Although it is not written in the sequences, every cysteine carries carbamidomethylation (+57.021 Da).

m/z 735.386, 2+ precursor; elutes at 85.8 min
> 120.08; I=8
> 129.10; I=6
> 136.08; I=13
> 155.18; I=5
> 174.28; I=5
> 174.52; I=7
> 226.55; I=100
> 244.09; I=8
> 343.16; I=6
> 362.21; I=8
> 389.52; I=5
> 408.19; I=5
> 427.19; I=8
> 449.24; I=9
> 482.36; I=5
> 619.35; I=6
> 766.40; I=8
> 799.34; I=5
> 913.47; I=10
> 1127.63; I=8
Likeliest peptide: QDVTLFFGLSGTGK (confidence 99%)
Modified residues: none | Calculated monoisotopic mass: 1468.7562 Da | Matched intensity: 36% | Bond coverage: 7 of 13 | Measured neutral mass: 1468.757 Da | Residues the ladder does not order: Q1-D2, T4-L5, G8-L9, G11-K14
What each peak is: 120.08 imm. F; 129.10 y1-H2O; 244.09 b2; 343.16 b3; 362.21 y4; 427.19 b4-NH3; 449.24 y5; 619.35 y7; 766.40 y8; 913.47 y9; 1127.63 y11

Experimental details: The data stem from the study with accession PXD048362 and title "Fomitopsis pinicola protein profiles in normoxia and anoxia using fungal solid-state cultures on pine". Sampled organism(s): Fomitopsis pinicola. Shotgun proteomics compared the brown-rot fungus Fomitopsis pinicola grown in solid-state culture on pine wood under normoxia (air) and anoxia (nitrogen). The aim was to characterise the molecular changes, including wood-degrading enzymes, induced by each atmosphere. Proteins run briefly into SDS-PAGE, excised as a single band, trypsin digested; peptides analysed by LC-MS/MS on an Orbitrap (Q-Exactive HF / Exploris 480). The digesting enzyme was trypsin. Which instrument? Orbitrap Exploris 480.